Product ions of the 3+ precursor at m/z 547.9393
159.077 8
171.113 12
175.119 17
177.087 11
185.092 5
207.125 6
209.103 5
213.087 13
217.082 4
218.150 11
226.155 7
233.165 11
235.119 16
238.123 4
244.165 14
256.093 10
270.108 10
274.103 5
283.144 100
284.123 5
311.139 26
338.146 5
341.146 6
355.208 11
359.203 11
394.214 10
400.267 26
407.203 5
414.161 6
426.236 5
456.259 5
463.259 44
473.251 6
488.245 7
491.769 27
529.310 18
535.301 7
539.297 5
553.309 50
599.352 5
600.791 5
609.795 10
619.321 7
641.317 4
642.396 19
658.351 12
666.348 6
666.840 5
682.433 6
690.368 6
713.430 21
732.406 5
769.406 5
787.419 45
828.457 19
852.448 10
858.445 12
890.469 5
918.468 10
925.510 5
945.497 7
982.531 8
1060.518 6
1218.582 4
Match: YFLGTDSAPHPTHAK, 99%
Modified residues: none
Molecular formula: C75H108N20O22
Theoretical neutral mass: 1640.7947 Da
Precursor mass error: +0.8 ppm
Share of listed intensity explained: 51%
Cleavages seen: 11 of 14
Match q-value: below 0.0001
Taxon: Ruegeria pomeroyi
Ions assigned:
- internal GT, 159.077
- internal LG, 171.113
- internal PH-CO, 207.125
- internal HA, 209.103
- internal TD, 217.082
- y2, 218.150
- internal PH, 235.119
- internal GTD-H2O, 256.093
- internal GTD, 274.103
- a2, 283.144
- b2, 311.139
- y3, 355.208
- y7++, 394.214
- internal PTHA, 407.203
- y4, 456.259
- y9++, 473.251
- y5-H2O, 535.301
- y5, 553.309
- y12-H2O++, 600.791
- y12++, 609.795
- internal PHPTHA, 641.317
- y13++, 666.348
- y6, 690.368
- y7-H2O, 769.406
- y7, 787.419
- y8, 858.445
- y9, 945.497
- y10, 1060.518
- y12, 1218.582
Probable second peptide in the scan: KRQVVAVAEGIEPSR (3+), giving y1 175.119, y3 359.203, y4 488.245, y6 658.351, b6 682.433

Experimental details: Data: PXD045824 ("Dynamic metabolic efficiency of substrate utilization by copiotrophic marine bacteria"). Species in the dataset: Alteromonas macleodii and Ruegeria pomeroyi DSS-3. Protein cleavage by trypsin. The experiment used Orbitrap Fusion as its mass spectrometer.